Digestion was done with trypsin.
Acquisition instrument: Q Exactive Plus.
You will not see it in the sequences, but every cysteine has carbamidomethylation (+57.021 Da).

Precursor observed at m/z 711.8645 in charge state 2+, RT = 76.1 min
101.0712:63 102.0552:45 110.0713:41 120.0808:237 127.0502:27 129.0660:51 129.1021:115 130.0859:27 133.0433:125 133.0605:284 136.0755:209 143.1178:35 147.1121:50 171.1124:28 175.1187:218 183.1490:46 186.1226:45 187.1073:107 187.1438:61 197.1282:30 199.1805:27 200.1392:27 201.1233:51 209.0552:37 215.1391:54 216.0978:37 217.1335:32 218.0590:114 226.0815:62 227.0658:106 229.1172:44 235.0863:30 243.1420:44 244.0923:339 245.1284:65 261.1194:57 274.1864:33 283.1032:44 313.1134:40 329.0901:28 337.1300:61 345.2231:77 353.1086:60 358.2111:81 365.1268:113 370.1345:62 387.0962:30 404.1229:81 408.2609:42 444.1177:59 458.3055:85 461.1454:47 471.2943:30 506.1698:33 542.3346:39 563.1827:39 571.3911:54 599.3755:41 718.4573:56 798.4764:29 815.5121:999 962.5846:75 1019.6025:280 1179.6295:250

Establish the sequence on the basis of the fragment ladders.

The precursor at m/z 711.8645, charge 2+, has a neutral mass of 1421.714 Da.

The y-ion series, read from the C-terminus, with a start of 19.018 (water plus a proton):
y1 175.1187: +156.1009 = R
y2 274.1864: +99.0677 = V
y3 345.2231: +71.0367 = A
y4 458.3055: +113.0824 = L/I
y5 571.3911: +113.0856 = L/I
y6 718.4573: +147.0662 = F
y7 815.5121: +97.0548 = P
y8 962.5846: +147.0725 = F
y9 1019.6025: +57.0179 = G
y10 1179.6295: +160.0270 = C(+57.02)
How far from the last y ion to MH+? 243.09 = a gap that may be D + Q, or E + N, or G + W (this step gives no order)

Here is the b series, read from the N-terminus and starting from a proton (1.007):
b2 244.0923: +243.0850 = a gap that may be D + Q, or E + N, or G + W (this step gives no order)
b3 404.1229: +160.0306 = C(+57.02)
b4 461.1454: +57.0225 = G

Combined: [243.0850]CGFPFLLAVR. These steps give only the mass of each gap. I and L are not distinguished.

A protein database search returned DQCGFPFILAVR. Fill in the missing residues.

243.0850 Da is DQ, whose residues add up to 243.086.
The peptide's calculated mass is 1421.713 Da.

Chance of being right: 99%
Peak assignments: 101.07 (immonium Q); 120.08 (immonium F); 133.04 (immonium C(cam)); 143.12 (int AV-CO); 171.11 (int AV); 175.12 (y1); 216.10 (a2); 217.13 (int FP-CO); 218.06 (int CG); 226.08 (b2-H2O); 227.07 (b2-NH3); 244.09 (b2); 245.13 (int FP); 274.19 (y2); 345.22 (y3); 358.21 (int PFI); 365.13 (int CGF); 387.10 (b3-NH3); 404.12 (b3); 408.26 (y7^2); 444.12 (b4-NH3); 458.31 (y4); 461.15 (b4); 471.29 (int PFIL); 542.33 (int PFILA); 571.39 (y5); 718.46 (y6); 798.48 (y7-NH3); 815.51 (y7); 962.58 (y8); 1019.60 (y9); 1179.63 (y10)